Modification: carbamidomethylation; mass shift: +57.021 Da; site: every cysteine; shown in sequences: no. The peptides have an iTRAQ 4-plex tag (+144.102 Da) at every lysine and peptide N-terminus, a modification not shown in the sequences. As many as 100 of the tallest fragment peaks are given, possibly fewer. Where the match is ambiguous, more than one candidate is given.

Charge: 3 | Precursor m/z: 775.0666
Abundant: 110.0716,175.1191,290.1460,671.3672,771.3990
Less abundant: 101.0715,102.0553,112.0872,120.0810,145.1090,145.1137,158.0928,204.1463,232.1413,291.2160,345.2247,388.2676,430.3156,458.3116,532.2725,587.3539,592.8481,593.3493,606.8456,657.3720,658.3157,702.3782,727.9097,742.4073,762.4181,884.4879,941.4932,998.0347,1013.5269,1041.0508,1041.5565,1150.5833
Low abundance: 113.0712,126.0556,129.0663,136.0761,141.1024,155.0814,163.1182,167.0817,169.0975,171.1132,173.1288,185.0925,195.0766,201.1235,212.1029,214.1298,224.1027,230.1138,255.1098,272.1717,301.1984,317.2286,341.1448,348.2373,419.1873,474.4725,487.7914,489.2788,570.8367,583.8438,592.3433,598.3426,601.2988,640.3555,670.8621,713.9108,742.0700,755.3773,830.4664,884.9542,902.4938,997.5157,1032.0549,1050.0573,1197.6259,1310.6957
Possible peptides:
- SLLEDKTHEILGS(ph)LEDR: very strong, 99%
Chemical formula: C91[13C]6H164N25[15N]2O36P
Mass error: +2.9 ppm
Protein: Nestin (Nes, Q6P5H2)
Protein's organism: Mus musculus
Fragment matches:
E immonium: 102.0553
H immonium: 110.0716
R-NH3 immonium: 112.0872
whole tag: 145.1090
y(1)-NH3: 158.0928
int LG: 171.1132
y(1): 175.1191
a(1): 204.1463
b(1): 232.1413
y(2): 290.1460
a(2): 317.2286
b(2): 345.2247
y(3): 419.1873
a(3): 430.3156
b(3): 458.3116
b(6)²⁺: 487.7914
int DKT: 489.2788
y(4): 532.2725
b(4): 587.3539
y(5)-H3PO4: 601.2988
b(8)²⁺: 606.8456
int KTHE: 640.3555
y(6)-H3PO4: 658.3157
b(9)²⁺: 671.3672
b(5): 702.3782
b(10)²⁺: 727.9097
precursor-H3PO4³⁺: 742.4073
y(12)-H3PO4²⁺: 762.4181
y(7)-H3PO4: 771.3990
y(8)-H3PO4: 884.4879
y(9)-H3PO4: 1013.5269
y(10)-H3PO4: 1150.5833

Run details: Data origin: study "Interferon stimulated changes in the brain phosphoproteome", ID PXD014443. The sample was obtained from Mus musculus. Sample details: material: primary astrocytes; extract: singly phosphorylated peptides; fraction: 2. enzyme=trypsin. Recorded on Q Exactive.